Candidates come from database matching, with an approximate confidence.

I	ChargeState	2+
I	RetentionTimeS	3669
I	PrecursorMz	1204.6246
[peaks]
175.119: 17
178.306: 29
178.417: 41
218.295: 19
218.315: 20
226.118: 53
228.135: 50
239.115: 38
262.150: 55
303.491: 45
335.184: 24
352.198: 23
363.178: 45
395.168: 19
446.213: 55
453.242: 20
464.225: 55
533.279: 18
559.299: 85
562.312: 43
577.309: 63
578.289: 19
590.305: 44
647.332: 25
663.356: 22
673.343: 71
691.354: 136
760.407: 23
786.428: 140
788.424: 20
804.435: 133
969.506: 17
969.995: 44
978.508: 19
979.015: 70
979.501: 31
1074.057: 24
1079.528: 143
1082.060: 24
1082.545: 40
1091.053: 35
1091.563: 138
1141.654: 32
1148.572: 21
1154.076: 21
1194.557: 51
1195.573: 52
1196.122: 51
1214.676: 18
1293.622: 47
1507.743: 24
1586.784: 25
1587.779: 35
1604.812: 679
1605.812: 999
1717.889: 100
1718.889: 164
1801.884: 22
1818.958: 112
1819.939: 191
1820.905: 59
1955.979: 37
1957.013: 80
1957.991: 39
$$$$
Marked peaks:
175.119: y(1)
226.118: internal-PQ
228.135: b(2)
239.115: internal-HT
262.150: y(2)
352.198: internal-HTI
363.178: internal-PQH
453.242: b(4)
464.225: internal-PQHT
562.312: a(5)
577.309: internal-PQHTI
590.305: b(5)
663.356: a(6)
673.343: b(6)-H2O
691.354: b(6)
786.428: b(7)-H2O
804.435: b(7)
969.506: y(17)-H2O++
969.995: y(17)-NH3++
978.508: y(17)++
1074.057: b(19)++
1079.528: y(9)
1082.060: y(19)-H2O++
1082.545: y(19)-NH3++
1091.053: y(19)++
1194.557: y(10)
1196.122: prec-NH3++
1214.676: b(11)
1293.622: y(11)
1507.743: y(13)
1586.784: y(14)-H2O
1587.779: y(14)-NH3
1604.812: y(14)
1605.812: y(14) isotope
1717.889: y(15)
1718.889: b(16)
1801.884: y(16)-NH3
1818.958: y(16)
1955.979: y(17)
Putative IDs:
1. INPQHTIPTLVDNGFALWESR, good, 90%
2. LNPQHTIPTLVDNGFAIWESR, speculative, 5%
Modified residues: none; Precursor mass error: +2.6 ppm; Matched intensity: 76%

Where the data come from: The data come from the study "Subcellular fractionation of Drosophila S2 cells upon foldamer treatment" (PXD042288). The analysed material came from Drosophila melanogaster. Conditions of this sample: material: cultured cells; medium: Schneider's Drosophila medium; time: 48 h. The digest was prepared with trypsin. The fragmentation method was HCD, and the measurements were made on Q Exactive HF.